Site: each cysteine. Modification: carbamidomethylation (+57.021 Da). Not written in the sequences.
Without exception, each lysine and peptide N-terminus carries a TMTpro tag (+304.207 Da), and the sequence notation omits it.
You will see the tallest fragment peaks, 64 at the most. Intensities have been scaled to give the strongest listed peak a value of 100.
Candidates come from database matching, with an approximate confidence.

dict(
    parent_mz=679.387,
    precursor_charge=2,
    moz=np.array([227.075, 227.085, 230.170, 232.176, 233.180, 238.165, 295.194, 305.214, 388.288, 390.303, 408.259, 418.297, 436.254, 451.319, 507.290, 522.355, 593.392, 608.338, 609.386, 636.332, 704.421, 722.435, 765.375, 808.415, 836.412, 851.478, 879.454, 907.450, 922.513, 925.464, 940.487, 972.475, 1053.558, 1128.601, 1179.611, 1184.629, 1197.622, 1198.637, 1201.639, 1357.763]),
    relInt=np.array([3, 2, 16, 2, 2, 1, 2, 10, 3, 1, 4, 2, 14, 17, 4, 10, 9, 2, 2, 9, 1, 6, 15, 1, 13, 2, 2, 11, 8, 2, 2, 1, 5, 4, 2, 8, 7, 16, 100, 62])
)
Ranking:
1. MAEEAAK	firm
Modified residues: only the fixed ones
Formula: C46[13C]14H102N10[15N]4O18S
Calculated monoisotopic mass: 1356.7568 Da
Intensity explained: 53%
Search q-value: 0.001
Observed mass: 1356.759 Da
Order taken from the database: none
Ions assigned:
| m/z | ion |
|---|---|
| 451.319 | y1+ |
| 522.355 | y2+ |
| 593.392 | y3+ |
| 722.435 | y4+ |
| 851.478 | y5+ |
| 922.513 | y6+ |
| 436.254 | b1+ |
| 507.290 | b2+ |
| 636.332 | b3+ |
| 765.375 | b4+ |
| 836.412 | b5+ |
| 907.450 | b6+ |
| 704.421 | y4-H2O+ |
| 408.259 | a1+ |
| 608.338 | a3+ |
| 808.415 | a5+ |
| 879.454 | a6+ |
| 1357.763 | p+ |
| 305.214 | whole tag |

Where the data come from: The proteins had been digested by trypsin. The mass spectrometer used for acquisition was Orbitrap Exploris 480. Where isotope peaks gave a fragment's charge, it was converted to its singly charged m/z.